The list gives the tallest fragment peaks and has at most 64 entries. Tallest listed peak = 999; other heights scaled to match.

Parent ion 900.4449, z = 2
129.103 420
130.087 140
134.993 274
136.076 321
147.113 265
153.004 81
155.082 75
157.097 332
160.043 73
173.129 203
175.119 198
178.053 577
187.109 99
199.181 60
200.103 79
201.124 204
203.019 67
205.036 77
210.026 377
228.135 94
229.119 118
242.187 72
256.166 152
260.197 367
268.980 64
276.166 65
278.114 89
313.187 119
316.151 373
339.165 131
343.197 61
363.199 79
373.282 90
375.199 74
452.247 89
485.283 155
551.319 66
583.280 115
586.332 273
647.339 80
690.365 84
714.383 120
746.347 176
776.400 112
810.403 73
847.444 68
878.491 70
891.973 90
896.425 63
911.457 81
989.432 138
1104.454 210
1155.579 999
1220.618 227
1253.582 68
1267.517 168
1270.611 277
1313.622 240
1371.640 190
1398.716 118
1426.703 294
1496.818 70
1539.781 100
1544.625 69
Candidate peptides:
1. SLDLTDPFTYQSIGSR - 99%
Mods: none
Elemental formula: C79H122N20O28
Share of listed intensity explained: 28%
Backbone bonds with an ion: 8 of 15
From protein: Regulator of V-ATPase in vacuolar membrane protein 1 (RAV1, P47104)
Observed mass: 1798.875 Da
Annotated peaks:
175.119	y1
810.403	y7
911.457	y8
1155.579	y10
1270.611	y11
1371.640	y12
201.124	b2
316.151	b3
1253.582	y11-NH3
173.129	a2
136.076	Y immonium

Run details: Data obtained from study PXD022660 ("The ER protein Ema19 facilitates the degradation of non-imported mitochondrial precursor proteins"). The study covers Chlamydomonas reinhardtii and Saccharomyces cerevisiae. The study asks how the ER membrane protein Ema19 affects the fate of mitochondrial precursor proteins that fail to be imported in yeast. Recorded for this sample: material: cell lysate; medium: full medium with 2% glucose; extract: GFP-Trap co-immunoprecipitation, on-bead tryptic digest. Protease used: trypsin. The measurements were made on Q Exactive HF. Note that fragments of known charge are reported as if singly charged.